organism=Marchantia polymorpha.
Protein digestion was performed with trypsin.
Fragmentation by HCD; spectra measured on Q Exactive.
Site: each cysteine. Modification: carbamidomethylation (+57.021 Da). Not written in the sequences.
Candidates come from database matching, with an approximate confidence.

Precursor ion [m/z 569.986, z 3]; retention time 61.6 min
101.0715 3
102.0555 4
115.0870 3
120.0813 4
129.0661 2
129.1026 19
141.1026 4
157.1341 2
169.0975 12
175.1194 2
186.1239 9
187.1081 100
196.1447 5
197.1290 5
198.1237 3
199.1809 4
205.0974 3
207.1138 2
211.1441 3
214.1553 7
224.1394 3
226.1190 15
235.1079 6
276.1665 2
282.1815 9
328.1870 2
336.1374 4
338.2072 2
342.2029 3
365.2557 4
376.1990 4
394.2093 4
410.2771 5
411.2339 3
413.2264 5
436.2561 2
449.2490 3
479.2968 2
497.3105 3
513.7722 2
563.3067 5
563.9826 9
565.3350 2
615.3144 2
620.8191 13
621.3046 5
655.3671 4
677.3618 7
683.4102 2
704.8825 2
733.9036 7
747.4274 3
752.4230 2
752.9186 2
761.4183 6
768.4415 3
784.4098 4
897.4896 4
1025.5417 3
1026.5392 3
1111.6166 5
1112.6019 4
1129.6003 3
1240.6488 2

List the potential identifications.
  QILLDVELENKHTR 0.99

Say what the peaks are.
* 101.0715 = a1
* 102.0555 = imm(E)
* 175.1194 = y1
* 207.1138 = y3++
* 214.1553 = a2
* 224.1394 = b2-H2O
* 276.1665 = y2
* 328.1870 = y5++
* 338.2072 = b3-NH3
* 342.2029 = int(LLD)
* 413.2264 = y3
* 449.2490 = y7++
* 513.7722 = y8++
* 563.3067 = y9++
* 563.9826 = precursor-H2O+++
* 565.3350 = b5-H2O
* 620.8191 = y10++
* 655.3671 = y5
* 677.3618 = y11++
* 733.9036 = y12++
* 784.4098 = y6
* 897.4896 = y7
* 1026.5392 = y8

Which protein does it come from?
30S ribosomal protein S13, chloroplastic (Mp_1g18230, A0AAF6ARH4), residues 88 to 101; the same sequence is also encoded elsewhere (other genes: 1).

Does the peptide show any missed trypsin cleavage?
The peptide has 1, after K11.

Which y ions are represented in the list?
y1, y2, y3, y5, y6, y7, y8, y9, y10, y11 and y12.